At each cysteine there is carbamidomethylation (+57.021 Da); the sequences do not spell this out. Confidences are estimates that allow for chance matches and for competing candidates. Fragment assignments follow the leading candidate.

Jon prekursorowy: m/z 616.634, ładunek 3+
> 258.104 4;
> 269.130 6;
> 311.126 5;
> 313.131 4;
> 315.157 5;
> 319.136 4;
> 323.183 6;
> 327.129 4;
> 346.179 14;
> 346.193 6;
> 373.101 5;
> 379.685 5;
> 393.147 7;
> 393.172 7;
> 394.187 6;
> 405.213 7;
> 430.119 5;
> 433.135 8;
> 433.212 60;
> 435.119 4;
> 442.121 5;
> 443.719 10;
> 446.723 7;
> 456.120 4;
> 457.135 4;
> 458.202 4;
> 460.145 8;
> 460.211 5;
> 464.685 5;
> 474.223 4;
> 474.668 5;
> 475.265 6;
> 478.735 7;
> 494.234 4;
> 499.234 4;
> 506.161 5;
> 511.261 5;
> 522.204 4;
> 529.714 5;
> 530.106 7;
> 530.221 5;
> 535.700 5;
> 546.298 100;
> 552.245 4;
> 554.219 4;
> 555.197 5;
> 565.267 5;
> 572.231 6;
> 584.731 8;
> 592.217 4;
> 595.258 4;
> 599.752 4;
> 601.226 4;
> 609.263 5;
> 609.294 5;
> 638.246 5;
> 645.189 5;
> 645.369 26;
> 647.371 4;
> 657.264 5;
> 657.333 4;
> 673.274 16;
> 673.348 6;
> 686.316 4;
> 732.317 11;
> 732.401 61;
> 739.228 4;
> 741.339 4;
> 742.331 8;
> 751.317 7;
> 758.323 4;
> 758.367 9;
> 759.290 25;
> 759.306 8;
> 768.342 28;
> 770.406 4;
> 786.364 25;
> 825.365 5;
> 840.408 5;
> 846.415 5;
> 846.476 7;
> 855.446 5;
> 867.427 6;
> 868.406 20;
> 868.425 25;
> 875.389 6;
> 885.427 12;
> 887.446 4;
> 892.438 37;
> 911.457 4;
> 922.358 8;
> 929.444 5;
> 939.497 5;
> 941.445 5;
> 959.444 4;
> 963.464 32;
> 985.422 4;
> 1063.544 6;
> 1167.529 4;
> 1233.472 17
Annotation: 346.179 [y3] | 433.212 [y4] | 546.298 [y5] | 645.369 [y6] | 323.183 [y6(2+)] | 732.401 [y7] | 892.438 [y8] | 446.723 [y8(2+)] | 963.464 [y9] | 673.274 [b6] | 786.364 [b7] | 885.427 [b8] | 875.389 [y8-17] | 768.342 [b7-18] | 867.427 [b8-18] | 868.406 [b8-17] | 758.367 [a7]
Interpretation: TINDNDLVACSVLSGNR (99%)
PTMs: only the fixed ones | Formula: C74H126N24O29S | Measured neutral mass: 1846.880 Da

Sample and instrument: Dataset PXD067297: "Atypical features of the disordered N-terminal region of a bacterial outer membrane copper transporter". Species sampled: Caulobacter vibrioides NA1000. Proteins were proteolysed with trypsin. Which instrument? timsTOF Pro.